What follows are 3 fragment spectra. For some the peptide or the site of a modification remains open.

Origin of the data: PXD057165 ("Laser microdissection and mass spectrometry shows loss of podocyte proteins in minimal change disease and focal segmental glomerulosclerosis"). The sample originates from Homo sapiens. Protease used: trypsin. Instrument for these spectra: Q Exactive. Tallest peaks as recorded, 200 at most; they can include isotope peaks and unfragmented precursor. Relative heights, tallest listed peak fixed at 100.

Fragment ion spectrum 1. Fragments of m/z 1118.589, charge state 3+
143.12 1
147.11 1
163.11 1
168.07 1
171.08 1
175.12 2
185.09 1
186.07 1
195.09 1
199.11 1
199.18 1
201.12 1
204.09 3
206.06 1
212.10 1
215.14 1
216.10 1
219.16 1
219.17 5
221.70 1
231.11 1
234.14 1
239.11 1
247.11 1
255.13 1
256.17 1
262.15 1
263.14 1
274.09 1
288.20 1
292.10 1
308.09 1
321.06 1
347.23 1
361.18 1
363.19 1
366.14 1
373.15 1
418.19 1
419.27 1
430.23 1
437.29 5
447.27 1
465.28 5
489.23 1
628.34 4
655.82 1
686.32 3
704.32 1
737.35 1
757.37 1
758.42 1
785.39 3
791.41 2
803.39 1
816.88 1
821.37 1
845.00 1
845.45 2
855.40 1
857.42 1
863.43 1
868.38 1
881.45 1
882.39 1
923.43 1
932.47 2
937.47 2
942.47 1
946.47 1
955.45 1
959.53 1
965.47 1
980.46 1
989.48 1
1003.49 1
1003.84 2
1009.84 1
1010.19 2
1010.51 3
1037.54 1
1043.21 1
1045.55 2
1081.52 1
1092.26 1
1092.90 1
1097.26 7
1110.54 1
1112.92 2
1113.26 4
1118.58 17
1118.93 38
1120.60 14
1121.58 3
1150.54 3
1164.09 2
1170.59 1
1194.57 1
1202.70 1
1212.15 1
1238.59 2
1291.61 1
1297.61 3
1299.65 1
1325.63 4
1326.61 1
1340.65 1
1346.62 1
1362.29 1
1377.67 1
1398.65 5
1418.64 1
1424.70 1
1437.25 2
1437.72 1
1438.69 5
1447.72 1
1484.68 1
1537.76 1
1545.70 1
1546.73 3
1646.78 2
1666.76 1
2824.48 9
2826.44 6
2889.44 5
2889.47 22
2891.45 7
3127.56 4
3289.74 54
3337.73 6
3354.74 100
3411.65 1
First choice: unknown

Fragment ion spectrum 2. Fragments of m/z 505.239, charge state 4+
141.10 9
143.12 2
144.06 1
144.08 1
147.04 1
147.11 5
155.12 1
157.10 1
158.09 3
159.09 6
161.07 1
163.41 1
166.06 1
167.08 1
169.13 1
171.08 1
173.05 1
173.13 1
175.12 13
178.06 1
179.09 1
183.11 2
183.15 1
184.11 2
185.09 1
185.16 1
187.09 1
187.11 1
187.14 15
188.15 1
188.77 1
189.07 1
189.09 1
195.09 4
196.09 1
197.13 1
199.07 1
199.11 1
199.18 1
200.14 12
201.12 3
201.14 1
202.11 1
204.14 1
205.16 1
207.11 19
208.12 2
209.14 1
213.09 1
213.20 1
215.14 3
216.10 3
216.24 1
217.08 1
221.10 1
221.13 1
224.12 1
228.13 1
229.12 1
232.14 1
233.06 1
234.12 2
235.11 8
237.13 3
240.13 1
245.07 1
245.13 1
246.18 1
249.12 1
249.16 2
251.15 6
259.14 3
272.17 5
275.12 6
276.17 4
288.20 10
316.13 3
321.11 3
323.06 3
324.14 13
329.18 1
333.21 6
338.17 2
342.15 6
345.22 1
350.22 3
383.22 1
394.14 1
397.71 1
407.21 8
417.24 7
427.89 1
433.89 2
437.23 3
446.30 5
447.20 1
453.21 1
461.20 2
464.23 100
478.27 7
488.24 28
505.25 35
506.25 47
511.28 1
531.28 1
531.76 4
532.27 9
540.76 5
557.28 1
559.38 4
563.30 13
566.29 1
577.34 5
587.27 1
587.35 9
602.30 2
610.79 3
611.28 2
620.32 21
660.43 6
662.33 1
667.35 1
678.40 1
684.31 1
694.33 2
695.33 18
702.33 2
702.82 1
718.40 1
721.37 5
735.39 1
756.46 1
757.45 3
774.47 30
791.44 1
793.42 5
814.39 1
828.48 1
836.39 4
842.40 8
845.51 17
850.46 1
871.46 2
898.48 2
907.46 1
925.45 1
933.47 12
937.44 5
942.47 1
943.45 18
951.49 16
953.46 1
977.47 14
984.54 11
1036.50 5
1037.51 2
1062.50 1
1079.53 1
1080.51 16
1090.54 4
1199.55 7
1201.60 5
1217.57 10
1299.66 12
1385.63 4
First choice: GHFWVGDELYC[+57.0215]EK[+14.0157]HAR
Probability correct: 30%
Other possibilities: GHFWVGDELYC[+57.0215]E[+14.0157]KHAR (prob. 10%); another sequence or form (prob. 60%)
Assignments under the best match: 977.47 y7+; 324.14 b3-H2O+; 175.12 y1+; 407.21 y9+++; 159.09 immonium W; 342.15 b3+; 195.09 b2+; 1090.54 y8+; 158.09 y1-NH3+; 684.31 b6+; 383.22 y3+; 814.39 y6+; 196.09 b2+ isotope

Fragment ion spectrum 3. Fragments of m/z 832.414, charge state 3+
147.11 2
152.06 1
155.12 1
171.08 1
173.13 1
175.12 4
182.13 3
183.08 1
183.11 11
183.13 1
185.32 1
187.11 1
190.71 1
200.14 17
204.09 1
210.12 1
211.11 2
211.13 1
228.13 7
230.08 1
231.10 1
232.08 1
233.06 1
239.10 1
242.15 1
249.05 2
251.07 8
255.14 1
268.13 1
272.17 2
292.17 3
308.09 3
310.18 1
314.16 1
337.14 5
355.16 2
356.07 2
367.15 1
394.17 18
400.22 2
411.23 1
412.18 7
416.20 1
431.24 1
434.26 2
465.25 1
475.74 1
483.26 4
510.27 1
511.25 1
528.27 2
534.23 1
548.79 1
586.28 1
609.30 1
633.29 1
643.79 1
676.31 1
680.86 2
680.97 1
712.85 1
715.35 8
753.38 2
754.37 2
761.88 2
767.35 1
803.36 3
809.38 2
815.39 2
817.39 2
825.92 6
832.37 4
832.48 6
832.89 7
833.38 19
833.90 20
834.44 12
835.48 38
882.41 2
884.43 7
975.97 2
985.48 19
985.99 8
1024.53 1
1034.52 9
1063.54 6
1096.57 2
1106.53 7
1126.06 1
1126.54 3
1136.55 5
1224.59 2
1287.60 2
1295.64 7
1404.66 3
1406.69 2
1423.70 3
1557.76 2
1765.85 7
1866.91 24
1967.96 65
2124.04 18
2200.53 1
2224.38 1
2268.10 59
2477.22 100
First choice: QVGSGVTTDQVQAEAK[+14.0157]ESGPTTYK
Probability correct: 80%
Other possibilities: QVGSGVTTDQVQAE[+14.0157]AKESGPTTYK (prob. 5%); another sequence or form (prob. 15%)
Assignments under the best match: 1967.96 y18+; 2268.10 y22+; 1866.91 y17+; 2124.04 y20+; 200.14 a2+; 228.13 b2+; 412.18 b5-NH3+; 1295.64 y12+; 1765.85 y16+; 825.92 y15++; 1423.70 y13+; 753.38 y7+; 882.41 y8+; 211.11 b2-NH3+; 1224.59 y11+; 1406.69 y13-NH3+; 147.11 y1+; 817.39 y15-NH3++; 355.16 b4-NH3+; 975.97 y18-NH3++; 528.27 b6+; 761.88 y14++; 1024.53 y9+; 1126.06 y22-NH3++; 268.13 b3-NH3+; 310.18 y2+; 511.25 b6-NH3+; 510.27 b6-H2O+; 411.23 y3+; 210.12 b2-H2O+